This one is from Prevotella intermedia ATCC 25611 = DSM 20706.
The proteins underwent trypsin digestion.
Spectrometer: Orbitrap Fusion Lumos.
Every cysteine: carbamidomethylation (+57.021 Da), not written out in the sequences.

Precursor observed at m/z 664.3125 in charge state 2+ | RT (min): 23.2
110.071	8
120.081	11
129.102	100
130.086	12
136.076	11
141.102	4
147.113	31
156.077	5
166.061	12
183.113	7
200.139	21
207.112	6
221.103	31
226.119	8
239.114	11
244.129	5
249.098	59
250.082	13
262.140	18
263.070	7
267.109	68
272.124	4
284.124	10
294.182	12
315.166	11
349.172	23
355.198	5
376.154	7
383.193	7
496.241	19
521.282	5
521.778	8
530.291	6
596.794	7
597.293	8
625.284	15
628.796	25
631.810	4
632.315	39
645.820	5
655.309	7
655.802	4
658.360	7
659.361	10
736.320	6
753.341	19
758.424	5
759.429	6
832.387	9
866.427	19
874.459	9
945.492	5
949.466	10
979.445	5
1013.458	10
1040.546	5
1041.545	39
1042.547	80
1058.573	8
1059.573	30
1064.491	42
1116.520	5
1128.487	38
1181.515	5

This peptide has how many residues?
11 residues.

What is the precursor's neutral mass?
1326.610 Da, where the mass equals 2 times (m/z − 1.00728).

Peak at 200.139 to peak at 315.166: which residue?
The peaks are 115.027 apart, matching aspartate (D) with residue mass 115.027.

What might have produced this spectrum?
AKDM[+15.9949]LQEFSDK - 0.99

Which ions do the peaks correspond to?
y1 147.113
y2 262.140
y3 349.172
y4 496.241
y5 625.284
y6 753.341
y7 866.427
y8 1013.458
y9 1128.487
y10^2+ 628.796
b2 200.139
b3 315.166
b7 832.387
b10 1181.515
y1-H2O 129.102
y1-NH3 130.086
y2-H2O 244.129
y6-NH3 736.320
y8-CH4SO 949.466
y9-CH4SO 1064.491
y10-CH4SO^2+ 596.794
b2-NH3 183.113
parent-CH4SO^2+ 632.315
parent-H2O^2+ 655.309
parent-NH3^2+ 655.802
internal DM[+15.9949]L 376.154
immonium F 120.081
y10-CH4SO^2+ 13C 597.293

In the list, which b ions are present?
b2, b3, b7 and b10.